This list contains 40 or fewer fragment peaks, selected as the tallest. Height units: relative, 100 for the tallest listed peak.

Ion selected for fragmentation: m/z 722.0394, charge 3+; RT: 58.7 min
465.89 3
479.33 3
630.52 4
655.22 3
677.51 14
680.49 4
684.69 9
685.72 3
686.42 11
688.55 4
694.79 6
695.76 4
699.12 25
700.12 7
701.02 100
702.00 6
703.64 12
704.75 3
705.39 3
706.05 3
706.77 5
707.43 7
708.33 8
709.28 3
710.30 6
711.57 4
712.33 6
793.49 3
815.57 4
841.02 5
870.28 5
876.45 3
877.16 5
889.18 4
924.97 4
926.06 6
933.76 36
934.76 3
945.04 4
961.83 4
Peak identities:
y5 680.49
y6 793.49
y13 2+ 841.02
y14 2+ 876.45
y15 2+ 933.76
y16 3+ 684.69
b11 2+ 686.42
b11-H2O 2+ 677.51
Best hit: LK(cam)NAYEESLEHLETFKR
How sure: 40%
Other possibilities: (cam)-LKNAYEESLEHLETFKR (prob. 35%)
The peaks do not settle the modification site.
Precursor neutral mass: 2163.096 Da

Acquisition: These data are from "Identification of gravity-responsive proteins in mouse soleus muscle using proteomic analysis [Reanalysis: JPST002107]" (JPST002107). The origin of the sample is Mus musculus. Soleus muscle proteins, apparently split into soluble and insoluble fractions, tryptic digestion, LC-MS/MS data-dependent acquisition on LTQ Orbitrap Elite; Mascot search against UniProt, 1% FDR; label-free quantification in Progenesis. Proteolytic enzyme: trypsin. Precursors were fragmented using CID; instrument: LTQ Orbitrap Elite. Expect fragment mass errors of up to 0.5 m/z.